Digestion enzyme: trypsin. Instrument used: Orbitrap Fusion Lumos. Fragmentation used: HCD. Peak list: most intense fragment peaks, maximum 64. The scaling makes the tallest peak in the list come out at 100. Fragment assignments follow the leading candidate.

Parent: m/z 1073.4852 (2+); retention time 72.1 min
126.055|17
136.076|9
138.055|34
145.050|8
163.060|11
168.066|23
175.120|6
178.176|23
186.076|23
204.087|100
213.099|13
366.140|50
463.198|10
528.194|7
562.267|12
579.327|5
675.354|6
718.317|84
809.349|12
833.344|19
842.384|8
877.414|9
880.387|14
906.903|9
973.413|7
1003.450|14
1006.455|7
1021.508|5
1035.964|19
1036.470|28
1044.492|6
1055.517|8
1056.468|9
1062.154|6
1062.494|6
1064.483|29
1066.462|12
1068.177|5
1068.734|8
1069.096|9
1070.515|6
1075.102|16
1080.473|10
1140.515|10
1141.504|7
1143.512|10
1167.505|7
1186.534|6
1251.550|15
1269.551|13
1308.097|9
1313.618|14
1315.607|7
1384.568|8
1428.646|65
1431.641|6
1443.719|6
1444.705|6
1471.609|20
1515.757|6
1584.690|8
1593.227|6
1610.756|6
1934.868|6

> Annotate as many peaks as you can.
213.099: y2
718.317: y7
833.344: y8
1003.450: y10
1140.515: y11
1269.551: y12
1384.568: y13
1471.609: y14
1584.690: y15
906.903: y17^2+
463.198: b3
562.267: b4
675.354: b5
877.414: b7
1006.455: b8
1143.512: b9
1313.618: b11
1428.646: b12
842.384: b15^2+
1035.964: b18^2+
1251.550: y12-H2O
1064.483: precursor-H2O^2+
136.076: Imm-Y
1036.470: b18^2+ iso1

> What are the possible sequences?
FWEVISDEHGIDPTGSYHG
Est. probability: 0.99

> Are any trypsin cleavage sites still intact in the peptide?
No, none.